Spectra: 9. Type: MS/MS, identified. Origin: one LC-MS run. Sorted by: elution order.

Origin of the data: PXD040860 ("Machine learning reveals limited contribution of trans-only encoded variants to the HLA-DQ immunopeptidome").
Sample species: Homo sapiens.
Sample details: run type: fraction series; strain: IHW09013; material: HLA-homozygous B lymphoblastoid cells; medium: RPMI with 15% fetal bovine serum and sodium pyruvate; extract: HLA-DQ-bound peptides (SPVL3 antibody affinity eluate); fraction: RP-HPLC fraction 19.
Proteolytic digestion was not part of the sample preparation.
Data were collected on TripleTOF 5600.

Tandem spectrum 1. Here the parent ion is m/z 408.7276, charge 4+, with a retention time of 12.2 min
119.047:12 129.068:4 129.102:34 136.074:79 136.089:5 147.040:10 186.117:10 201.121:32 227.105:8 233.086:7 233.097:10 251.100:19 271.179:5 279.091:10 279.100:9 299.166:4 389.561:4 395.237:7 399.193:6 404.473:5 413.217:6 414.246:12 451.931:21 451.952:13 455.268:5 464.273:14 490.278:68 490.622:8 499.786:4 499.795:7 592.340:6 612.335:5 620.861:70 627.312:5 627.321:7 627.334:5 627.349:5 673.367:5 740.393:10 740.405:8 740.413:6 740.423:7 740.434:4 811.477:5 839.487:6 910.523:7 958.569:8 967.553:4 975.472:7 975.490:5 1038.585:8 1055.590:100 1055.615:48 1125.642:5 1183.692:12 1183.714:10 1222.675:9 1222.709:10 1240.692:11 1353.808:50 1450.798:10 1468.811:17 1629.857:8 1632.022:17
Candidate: YDLGKGAAVIRSREP (near certain, 99%)
Fragment ions: 1055.59 y10, 136.07 immonium Y, 620.86 y12++, 490.28 y14+++, 1353.81 y13, 451.93 y13+++, 251.10 a2, 1468.81 y14, 464.27 y8++, 414.25 y12+++, 1183.69 y11, 1240.69 y12, 1450.80 y14-H2O, 1222.71 y12-H2O, 279.10 b2, 740.41 y6-NH3, 1038.59 y10-NH3, 227.11 y2-H2O, 910.52 y8-NH3, 627.32 y5-NH3, 499.80 y9++, 395.24 y11+++, 592.34 y11++, 839.49 y7-NH3, 455.27 y8-H2O++, 404.47 parent-NH3++++, 612.34 y12-NH3++, 129.07 int GA

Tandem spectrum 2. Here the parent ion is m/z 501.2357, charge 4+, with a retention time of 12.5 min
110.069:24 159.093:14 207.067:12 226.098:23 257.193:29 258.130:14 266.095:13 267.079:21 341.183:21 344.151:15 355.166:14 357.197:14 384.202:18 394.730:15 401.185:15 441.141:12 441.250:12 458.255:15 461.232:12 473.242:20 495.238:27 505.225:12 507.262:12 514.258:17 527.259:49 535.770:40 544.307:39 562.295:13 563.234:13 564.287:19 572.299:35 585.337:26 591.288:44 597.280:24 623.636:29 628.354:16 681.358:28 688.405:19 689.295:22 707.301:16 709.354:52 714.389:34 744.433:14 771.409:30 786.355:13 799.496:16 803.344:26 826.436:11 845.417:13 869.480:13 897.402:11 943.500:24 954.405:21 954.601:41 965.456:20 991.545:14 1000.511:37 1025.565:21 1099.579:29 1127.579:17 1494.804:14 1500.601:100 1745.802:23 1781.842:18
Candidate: GRLNMHMNVQNGKWDSD (near certain, 99%)
Fragment ions: 709.35 b6, 527.26 b9++, 591.29 b10++, 544.31 a5, 572.30 b5, 623.64 b16+++, 681.36 a6, 803.34 y7-H2O, 110.07 immonium H, 689.30 y6-H2O, 1781.84 b15, 707.30 y6, 159.09 immonium W, 441.25 b4

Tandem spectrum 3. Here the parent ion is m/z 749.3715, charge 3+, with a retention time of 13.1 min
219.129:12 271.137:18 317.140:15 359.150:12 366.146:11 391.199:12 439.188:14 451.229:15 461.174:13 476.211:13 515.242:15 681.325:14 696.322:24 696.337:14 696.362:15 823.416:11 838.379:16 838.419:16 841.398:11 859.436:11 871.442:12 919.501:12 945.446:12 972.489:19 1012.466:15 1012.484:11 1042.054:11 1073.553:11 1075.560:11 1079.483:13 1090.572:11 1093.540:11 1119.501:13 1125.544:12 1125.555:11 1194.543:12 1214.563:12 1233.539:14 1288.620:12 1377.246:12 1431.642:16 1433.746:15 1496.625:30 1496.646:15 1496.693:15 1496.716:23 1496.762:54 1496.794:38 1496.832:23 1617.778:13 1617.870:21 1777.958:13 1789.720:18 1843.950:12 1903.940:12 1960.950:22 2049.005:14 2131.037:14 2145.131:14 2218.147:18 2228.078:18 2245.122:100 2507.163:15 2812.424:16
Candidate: VPSSSLGTQTYICNVNHKPSN (very likely, 90%)
Fragment ions: 838.38 y15++, 317.14 y3, 1012.47 y9, 696.34 y6, 1288.62 y11, 1125.54 y10

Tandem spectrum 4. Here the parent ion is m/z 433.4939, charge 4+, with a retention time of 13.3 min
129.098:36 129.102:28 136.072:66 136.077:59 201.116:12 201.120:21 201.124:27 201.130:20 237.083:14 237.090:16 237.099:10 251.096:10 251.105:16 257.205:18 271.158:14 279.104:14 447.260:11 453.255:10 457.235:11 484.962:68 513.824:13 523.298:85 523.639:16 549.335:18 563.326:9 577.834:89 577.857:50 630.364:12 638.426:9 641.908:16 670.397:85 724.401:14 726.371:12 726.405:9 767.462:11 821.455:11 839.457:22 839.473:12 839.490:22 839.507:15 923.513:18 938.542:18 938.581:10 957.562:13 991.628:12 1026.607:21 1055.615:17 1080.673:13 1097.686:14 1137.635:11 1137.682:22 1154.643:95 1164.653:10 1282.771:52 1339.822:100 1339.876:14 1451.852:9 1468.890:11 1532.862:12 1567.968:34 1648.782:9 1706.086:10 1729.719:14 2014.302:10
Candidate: YDLGKGAAVIRSREPV (very likely, 90%)
Fragment ions: 1339.82 y13, 1154.64 y11, 577.83 y11++, 523.30 y15+++, 670.40 y13++, 484.96 y14+++, 136.08 immonium Y, 1282.77 y12, 1026.61 y9, 549.34 y10++, 938.54 y8-NH3, 641.91 y12++, 251.11 a2, 523.64 y15+++ iso1, 279.10 b2, 1097.69 y10, 513.82 y9++, 839.47 y7-NH3, 1137.64 y11-NH3, 447.26 y13+++, 726.41 y6-NH3

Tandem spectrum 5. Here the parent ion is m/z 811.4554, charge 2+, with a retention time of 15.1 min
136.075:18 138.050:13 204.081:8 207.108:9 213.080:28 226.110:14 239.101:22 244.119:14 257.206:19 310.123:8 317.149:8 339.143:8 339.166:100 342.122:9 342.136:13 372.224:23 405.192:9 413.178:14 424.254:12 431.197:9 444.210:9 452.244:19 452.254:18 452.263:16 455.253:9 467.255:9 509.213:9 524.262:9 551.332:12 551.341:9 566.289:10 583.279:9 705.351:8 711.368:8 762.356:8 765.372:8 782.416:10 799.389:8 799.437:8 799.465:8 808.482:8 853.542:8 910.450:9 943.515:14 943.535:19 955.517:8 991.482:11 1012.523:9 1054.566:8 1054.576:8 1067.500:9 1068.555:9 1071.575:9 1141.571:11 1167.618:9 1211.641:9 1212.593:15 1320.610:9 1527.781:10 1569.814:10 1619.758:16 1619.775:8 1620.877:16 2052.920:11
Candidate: [Gln->pyro-Glu]-QVQLVQSGAEVKKPGA (very likely, 90%)
Fragment ions: 339.17 b3, 372.22 y4, 452.25 b4, 943.52 y10, 424.25 a4, 1071.58 y11, 1054.57 y11-NH3, 799.47 y8

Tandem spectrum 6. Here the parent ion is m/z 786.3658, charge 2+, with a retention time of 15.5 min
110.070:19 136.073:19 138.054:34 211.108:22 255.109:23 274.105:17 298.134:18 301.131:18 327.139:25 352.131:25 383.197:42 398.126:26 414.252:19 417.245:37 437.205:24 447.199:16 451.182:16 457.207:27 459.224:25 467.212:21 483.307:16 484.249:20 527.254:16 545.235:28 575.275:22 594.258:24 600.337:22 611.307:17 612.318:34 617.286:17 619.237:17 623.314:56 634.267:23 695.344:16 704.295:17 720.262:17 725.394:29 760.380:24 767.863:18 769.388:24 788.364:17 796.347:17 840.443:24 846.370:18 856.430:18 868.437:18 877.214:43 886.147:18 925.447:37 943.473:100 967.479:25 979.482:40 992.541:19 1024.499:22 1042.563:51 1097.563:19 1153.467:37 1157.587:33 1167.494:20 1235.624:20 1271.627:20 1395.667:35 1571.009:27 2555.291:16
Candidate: GDGANDVSMIQTAHVG (near certain, 99%)
Fragment ions: 943.47 y9, 1042.56 y10, 383.20 y4, 925.45 y9-H2O, 612.32 y6, 1157.59 y11, 725.39 y7, 398.13 b5-NH3, 1024.50 y10-H2O, 484.25 y5, 1271.63 y12, 110.07 immonium H, 856.43 y8

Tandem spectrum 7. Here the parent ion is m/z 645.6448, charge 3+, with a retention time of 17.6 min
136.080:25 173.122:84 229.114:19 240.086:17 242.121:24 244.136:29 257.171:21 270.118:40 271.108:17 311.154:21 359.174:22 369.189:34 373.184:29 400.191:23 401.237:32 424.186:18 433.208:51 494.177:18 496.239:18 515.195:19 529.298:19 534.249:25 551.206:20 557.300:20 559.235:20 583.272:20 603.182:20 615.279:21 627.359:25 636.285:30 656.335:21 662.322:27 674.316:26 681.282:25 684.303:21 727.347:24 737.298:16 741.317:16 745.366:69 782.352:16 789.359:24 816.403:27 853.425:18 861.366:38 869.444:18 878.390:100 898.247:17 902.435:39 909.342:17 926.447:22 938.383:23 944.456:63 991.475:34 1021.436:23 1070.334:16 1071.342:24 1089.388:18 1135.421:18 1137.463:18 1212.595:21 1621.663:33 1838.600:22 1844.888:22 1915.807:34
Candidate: WTAVDTAAQISEQKSNDA (very likely, 90%)
Fragment ions: 878.39 y8, 745.37 b7, 944.46 b9, 270.12 b2-H2O, 861.37 y8-NH3, 991.48 y9, 662.32 y6, 816.40 b8, 674.32 b6, 534.25 y5, 727.35 b7-H2O, 359.17 b3, 926.45 b9-H2O, 496.24 y9++

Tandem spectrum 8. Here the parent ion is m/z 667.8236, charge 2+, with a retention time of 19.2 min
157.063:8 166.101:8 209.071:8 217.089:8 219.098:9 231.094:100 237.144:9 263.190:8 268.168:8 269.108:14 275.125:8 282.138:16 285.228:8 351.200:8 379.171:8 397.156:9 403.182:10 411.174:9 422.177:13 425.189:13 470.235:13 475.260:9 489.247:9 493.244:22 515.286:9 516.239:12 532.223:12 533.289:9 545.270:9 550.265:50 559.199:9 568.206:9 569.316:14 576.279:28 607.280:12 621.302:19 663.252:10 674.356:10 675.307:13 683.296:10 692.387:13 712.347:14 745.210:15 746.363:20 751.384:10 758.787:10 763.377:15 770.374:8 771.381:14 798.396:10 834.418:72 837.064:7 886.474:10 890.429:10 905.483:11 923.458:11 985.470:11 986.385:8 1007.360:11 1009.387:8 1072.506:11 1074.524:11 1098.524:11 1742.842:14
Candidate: [Gln->pyro-Glu]-QPGLNGAAAAAAGAPD (very likely, 90%)
Fragment ions: 834.42 b10, 550.27 b6, 493.24 b5, 621.30 b7, 763.38 b9, 675.31 b8-NH3, 268.17 int PGL

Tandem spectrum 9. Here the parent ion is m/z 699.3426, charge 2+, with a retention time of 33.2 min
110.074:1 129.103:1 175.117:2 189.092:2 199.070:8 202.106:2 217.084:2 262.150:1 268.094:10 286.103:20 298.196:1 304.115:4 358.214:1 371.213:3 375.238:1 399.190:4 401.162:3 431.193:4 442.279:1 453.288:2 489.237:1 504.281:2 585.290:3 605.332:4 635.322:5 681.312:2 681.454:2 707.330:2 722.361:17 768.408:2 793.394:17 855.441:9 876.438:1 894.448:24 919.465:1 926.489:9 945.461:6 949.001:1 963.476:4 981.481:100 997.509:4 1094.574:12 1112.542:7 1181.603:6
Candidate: SSEPVQHEESIR (very likely, 85%) / another sequence or form (long shot, 15%)
Fragment ions: 286.10 b3-H2O, 1094.57 y9, 997.51 y8, 304.12 b3, 401.16 b4, 175.12 y1, 504.28 y4, 375.24 y3, 110.07 immonium H, 358.21 y3-NH3